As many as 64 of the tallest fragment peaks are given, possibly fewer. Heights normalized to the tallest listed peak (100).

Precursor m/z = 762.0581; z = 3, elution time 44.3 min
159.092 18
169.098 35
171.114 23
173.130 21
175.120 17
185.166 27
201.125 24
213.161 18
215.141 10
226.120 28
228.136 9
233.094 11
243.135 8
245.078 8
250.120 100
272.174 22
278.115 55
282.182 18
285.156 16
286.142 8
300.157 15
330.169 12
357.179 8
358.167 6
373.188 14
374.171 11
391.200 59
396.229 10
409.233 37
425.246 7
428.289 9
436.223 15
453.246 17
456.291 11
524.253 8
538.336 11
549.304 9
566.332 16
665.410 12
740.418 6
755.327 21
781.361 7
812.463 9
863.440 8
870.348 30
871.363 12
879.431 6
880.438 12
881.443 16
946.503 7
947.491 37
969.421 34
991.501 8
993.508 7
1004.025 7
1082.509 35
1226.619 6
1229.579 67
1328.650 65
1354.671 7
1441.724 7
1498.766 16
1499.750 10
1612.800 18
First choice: NYLPAINGIVFLVDC(cam)ADHPR, secure, 99%
PTMs: carbamidomethylation on C15
Elemental formula: C103H158N28O29S
Monoisotopic mass: 2283.1470 Da
Mass error: +2.4 ppm
Explained intensity: 70%
Taxon: Equus caballus
Interpreted peaks:
159.092 18 unknown
169.098 35 int PA
171.114 23 int GI
173.130 21 unknown
175.120 17 y_1
185.166 27 int IV-CO
201.125 24 unknown
213.161 18 int IV
215.141 10 unknown
226.120 28 unknown
228.136 9 int IN
233.094 11 unknown
243.135 8 unknown
245.078 8 unknown
250.120 100 a_2
272.174 22 y_2
278.115 55 b_2
282.182 18 int LPA
285.156 16 int ING
286.142 8 unknown
300.157 15 unknown
330.169 12 unknown
357.179 8 unknown
358.167 6 unknown
373.188 14 b_3-H2O
374.171 11 b_3-NH3
391.200 59 b_3
396.229 10 int PAIN
409.233 37 y_3
425.246 7 unknown
428.289 9 unknown
436.223 15 unknown
453.246 17 int PAING
456.291 11 unknown
524.253 8 y_4
538.336 11 unknown
549.304 9 unknown
566.332 16 int PAINGI
665.410 12 unknown
740.418 6 unknown
755.327 21 y_6
781.361 7 unknown
812.463 9 unknown
863.440 8 y_15(2+)
870.348 30 y_7
871.363 12 unknown
879.431 6 unknown
880.438 12 unknown
881.443 16 unknown
946.503 7 unknown
947.491 37 y_17(2+)
969.421 34 y_8
991.501 8 unknown
993.508 7 unknown
1004.025 7 y_18(2+)
1082.509 35 y_9
1226.619 6 unknown
1229.579 67 y_10
1328.650 65 y_11
1354.671 7 unknown
1441.724 7 y_12
1498.766 16 y_13
1499.750 10 unknown
1612.800 18 y_14

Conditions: This one is from Equus caballus. Alcian Blue precipitation of mucus from cell-free BALF, resolubilisation, dialysis, FASP with Lys-C/trypsin digestion, C18 StageTip desalting; nano-LC (PepMap C18, 50 cm) on Q Exactive HF, data-dependent top-15, label-free quantification. Conditions of this sample: material: airway mucus from bronchoalveolar lavage fluid; extract: Alcian Blue precipitated mucus pellet, FASP tryptic digest. Digestion protease: trypsin. Mass spectrometer Q Exactive HF, fragmentation HCD.